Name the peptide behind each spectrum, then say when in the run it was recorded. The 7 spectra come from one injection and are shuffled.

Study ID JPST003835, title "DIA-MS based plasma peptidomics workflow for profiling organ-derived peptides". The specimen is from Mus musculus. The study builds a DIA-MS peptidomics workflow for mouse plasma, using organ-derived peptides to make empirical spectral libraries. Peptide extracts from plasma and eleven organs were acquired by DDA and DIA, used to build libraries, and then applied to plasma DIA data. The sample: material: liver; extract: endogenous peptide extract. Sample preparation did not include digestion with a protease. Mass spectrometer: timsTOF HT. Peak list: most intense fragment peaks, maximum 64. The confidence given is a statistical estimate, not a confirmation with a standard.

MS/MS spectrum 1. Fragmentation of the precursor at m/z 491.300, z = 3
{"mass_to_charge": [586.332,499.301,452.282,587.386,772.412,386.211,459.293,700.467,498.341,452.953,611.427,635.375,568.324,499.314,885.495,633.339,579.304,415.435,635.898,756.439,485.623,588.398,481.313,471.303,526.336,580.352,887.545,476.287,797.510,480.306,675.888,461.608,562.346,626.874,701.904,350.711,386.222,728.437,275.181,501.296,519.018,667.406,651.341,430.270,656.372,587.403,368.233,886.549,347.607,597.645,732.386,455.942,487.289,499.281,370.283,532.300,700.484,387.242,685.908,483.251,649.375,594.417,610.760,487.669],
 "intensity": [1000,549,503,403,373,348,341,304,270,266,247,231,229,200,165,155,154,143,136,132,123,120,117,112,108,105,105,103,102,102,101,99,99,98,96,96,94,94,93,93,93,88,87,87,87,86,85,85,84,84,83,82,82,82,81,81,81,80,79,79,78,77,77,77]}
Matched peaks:
459.29	y4
587.39	y5
700.47	y6
886.55	y7
487.29	y8++
386.21	b3
499.30	b4
586.33	b5
772.41	b6
885.50	b7
635.38	b10++
649.38	y11-H2O++
568.32	b5-H2O
562.35	b9-H2O++
471.30	a4
485.62	precursor-NH3+++
370.28	int LKK
498.34	int LKKQ
Proposed peptide: RTQLSWLKKQLA, confident
tR = 21.8 min

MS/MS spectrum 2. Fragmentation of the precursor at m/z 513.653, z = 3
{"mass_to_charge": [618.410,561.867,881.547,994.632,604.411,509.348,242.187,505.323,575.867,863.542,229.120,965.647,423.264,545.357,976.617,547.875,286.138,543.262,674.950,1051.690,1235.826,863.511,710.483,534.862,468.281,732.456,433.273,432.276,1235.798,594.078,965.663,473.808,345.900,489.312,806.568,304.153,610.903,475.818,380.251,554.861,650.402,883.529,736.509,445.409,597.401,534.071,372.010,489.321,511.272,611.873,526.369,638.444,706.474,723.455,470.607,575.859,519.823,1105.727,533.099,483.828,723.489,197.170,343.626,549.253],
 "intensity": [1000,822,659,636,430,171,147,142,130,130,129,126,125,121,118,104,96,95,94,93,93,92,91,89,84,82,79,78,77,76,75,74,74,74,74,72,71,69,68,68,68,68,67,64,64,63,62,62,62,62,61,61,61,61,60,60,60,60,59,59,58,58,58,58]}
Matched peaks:
304.15	y3
242.19	b2
509.35	b5
1051.69	b10
561.87	b11++
1235.80	b12
618.41	b12++
674.95	b13++
732.46	b14++
286.14	y3-H2O
723.46	b14-H2O++
Proposed peptide: LKPGIKLTLSALLDG, fairly confident
tR = 43.2 min

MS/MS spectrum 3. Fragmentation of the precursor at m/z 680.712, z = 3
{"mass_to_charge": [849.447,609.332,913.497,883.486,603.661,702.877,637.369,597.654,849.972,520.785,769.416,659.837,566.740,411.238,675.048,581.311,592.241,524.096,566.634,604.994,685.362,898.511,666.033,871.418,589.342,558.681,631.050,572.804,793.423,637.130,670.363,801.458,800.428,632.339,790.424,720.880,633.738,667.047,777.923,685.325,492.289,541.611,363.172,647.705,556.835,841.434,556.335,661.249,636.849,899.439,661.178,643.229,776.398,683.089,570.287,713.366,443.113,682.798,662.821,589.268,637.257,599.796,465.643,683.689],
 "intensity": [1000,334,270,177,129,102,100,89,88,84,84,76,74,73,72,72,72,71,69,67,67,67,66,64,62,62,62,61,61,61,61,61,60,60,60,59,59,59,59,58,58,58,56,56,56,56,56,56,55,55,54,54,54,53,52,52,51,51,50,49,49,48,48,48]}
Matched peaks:
637.37	y5
800.43	y6
572.80	y9++
636.85	y10++
849.45	y14++
566.63	y14+++
913.50	y15++
609.33	y15+++
492.29	b9++
556.34	b10++
883.49	b15++
685.36	y11-NH3++
556.84	b10++ 13C
Proposed peptide: TIKPDVNKSKEYFSKQK, confident
tR = 10.5 min

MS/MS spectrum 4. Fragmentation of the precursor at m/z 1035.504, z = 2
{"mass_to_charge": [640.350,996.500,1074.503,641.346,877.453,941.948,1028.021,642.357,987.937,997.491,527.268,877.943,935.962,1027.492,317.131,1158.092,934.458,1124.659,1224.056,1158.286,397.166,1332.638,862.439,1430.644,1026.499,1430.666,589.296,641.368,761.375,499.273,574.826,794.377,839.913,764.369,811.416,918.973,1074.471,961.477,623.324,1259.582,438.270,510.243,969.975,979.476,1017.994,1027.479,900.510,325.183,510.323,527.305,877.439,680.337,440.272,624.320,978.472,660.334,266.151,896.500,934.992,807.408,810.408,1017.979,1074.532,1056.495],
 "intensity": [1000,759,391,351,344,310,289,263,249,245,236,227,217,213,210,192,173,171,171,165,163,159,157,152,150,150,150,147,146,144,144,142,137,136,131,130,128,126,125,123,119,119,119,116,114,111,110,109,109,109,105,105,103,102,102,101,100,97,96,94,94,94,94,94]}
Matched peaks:
589.30	y5
660.33	y6
761.38	y7
862.44	y8
1074.50	y10
1259.58	y13
1430.64	y15
877.44	y18++
934.46	y19++
969.98	y20++
317.13	b3
527.27	b5
640.35	b6
811.42	b8
996.50	b11
1056.50	y10-H2O
961.48	y20-NH3++
510.24	b5-NH3
623.32	b6-NH3
680.34	b7-NH3
794.38	b8-NH3
978.47	b11-H2O
979.48	b11-NH3
810.41	b17-H2O++
499.27	a5
1026.50	precursor-H2O++
438.27	int NPII
Proposed peptide: MANPIIGNGGAPDTTARDELG, confident
tR = 28.9 min

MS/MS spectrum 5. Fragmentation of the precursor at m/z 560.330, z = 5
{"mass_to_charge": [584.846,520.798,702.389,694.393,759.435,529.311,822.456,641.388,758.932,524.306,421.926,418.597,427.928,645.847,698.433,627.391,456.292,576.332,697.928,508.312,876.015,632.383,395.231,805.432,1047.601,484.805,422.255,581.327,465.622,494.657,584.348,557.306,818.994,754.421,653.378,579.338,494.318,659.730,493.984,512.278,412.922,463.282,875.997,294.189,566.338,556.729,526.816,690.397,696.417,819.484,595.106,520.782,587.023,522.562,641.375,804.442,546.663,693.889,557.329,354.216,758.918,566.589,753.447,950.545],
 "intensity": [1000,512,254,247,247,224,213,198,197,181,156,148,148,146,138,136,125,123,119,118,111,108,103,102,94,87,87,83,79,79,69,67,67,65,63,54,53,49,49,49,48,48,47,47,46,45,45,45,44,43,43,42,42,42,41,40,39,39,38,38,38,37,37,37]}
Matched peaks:
395.23	y3
508.31	y4
694.39	y5
822.46	y6
950.55	y7
1047.60	y8
524.31	y8++
581.33	y9++
645.85	y10++
702.39	y11++
758.93	y12++
557.31	b5
463.28	b8++
520.80	b9++
584.85	b10++
641.39	b11++
427.93	b11+++
697.93	b12++
465.62	b12+++
818.99	b14++
876.02	b15++
584.35	b15+++
804.44	y6-H2O
805.43	y6-NH3
576.33	b10-NH3++
632.38	b11-H2O++
529.31	a5
556.73	precursor-H2O^5
354.22	int PKQ
653.38	int PKQWL
698.43	b12++ 13C
759.44	y12++ 13C
Proposed peptide: RGLTERVLDKILIENPKQWLTFK, confident
tR = 42.8 min

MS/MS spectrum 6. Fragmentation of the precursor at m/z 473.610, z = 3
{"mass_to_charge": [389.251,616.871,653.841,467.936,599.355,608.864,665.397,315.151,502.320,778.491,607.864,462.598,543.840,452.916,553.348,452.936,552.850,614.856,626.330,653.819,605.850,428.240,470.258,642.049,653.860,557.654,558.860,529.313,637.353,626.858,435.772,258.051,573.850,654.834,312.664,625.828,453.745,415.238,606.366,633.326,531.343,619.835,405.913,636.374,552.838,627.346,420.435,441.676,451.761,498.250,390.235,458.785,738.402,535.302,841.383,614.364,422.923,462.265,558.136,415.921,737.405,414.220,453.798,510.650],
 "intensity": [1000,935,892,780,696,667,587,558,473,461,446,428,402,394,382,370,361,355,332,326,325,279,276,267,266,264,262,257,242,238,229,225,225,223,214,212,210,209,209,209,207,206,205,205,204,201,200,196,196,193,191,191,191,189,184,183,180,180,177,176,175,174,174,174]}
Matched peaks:
389.25	y3
665.40	y5
778.49	y6
453.80	y7++
502.32	y8++
552.84	y9++
616.87	y10++
315.15	b2
543.84	y9-H2O++
607.86	y10-H2O++
312.66	b5-NH3++
737.41	b6-NH3
467.94	precursor-NH3+++
Proposed peptide: WQTPKIYLKNK, confident
tR = 20.4 min

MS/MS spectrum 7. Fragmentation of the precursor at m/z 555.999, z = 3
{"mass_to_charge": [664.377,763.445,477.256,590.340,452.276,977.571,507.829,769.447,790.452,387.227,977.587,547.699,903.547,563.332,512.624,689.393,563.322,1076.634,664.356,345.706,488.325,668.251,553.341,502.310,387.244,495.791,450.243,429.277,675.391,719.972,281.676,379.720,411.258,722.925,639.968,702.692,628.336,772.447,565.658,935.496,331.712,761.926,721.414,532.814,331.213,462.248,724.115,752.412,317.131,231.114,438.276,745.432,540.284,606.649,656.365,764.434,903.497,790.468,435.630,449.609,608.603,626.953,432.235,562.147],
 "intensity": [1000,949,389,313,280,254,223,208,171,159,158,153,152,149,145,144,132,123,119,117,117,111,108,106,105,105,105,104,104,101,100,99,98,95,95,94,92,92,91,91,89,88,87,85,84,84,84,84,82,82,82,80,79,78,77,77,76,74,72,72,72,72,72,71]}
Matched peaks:
450.24	y3
563.33	y4
664.38	y5
763.45	y6
977.57	y8
1076.63	y9
769.45	y14++
477.26	b5
590.34	b6
790.45	b8
903.55	b9
452.28	b9++
432.24	y3-H2O
745.43	y6-H2O
772.45	b8-H2O
462.25	int PGGHL
Proposed peptide: KPGGHLVTLVTLRFQ, confident
tR = 33.0 min